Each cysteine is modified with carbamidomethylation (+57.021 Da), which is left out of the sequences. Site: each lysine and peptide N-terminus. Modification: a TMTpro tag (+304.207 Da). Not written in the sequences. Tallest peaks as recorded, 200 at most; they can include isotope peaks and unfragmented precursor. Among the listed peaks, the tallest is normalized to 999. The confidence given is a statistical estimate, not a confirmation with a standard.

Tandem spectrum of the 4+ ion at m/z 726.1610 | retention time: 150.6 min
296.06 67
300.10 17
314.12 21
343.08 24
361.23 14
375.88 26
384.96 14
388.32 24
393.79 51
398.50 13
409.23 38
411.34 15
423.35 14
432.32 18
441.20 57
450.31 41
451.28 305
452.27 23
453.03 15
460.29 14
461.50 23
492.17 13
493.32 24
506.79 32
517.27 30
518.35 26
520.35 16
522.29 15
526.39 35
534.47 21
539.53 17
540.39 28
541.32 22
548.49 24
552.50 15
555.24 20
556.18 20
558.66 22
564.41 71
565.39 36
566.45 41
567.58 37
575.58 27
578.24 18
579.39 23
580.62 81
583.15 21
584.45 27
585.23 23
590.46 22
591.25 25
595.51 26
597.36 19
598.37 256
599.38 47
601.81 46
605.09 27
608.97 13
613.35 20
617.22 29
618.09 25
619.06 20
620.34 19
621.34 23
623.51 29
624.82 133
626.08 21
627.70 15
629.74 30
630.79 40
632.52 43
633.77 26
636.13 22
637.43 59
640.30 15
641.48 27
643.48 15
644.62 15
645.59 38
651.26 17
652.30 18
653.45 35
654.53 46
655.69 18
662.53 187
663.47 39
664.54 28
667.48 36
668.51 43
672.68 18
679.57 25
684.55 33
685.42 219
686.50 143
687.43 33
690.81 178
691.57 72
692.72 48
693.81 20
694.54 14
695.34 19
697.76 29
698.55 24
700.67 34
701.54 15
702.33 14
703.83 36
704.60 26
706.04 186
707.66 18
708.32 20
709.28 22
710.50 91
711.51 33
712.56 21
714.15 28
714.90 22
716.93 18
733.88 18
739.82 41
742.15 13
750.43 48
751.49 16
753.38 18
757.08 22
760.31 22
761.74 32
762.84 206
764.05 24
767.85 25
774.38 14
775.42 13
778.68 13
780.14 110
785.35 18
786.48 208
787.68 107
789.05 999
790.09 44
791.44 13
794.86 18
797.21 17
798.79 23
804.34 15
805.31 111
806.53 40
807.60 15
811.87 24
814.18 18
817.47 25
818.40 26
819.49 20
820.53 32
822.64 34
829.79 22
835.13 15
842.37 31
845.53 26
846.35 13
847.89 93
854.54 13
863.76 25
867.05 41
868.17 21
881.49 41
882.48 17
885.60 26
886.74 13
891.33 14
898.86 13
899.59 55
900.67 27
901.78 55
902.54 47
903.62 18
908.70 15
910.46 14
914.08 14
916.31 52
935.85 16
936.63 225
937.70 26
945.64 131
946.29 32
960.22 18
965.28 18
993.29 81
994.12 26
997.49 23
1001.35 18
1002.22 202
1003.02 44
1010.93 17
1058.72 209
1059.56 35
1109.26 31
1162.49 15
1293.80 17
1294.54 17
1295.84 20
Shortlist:
#1 KYGEFFPVPESILTSM[Oxidation]K 99%
Elemental formula: C117[13C]21H216N22[15N]6O36S
Calculated monoisotopic mass: 2900.6179 Da
Share of listed intensity explained: 35%
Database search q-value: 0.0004
Taxon: Homo sapiens
Measured neutral mass: 2900.615 Da
Explained peaks:
mz,ion
789.05,b8(2+)
451.28,y1
598.37,y2
936.63,b11-18(2+)
685.42,y3
1058.72,b13(2+) or a4
786.48,y4
1002.22,b12(2+)
690.81,b6(2+)
945.64,b11(2+)
780.14,b8-18(2+)
993.29,b12-18(2+) or y15-17(2+)
599.38,y2 isotope
452.27,y1 isotope

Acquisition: This one is from Homo sapiens. Recorded for this sample: strain: HEK293T; material: cell lysate, soluble fraction after heating; treatment: thermal gradient 42-62 °C (PISA); fraction: 3. The digest was prepared with trypsin. Mass spectrometer Orbitrap Eclipse, fragmentation CID. Fragment m/z values are accurate only to about 0.5.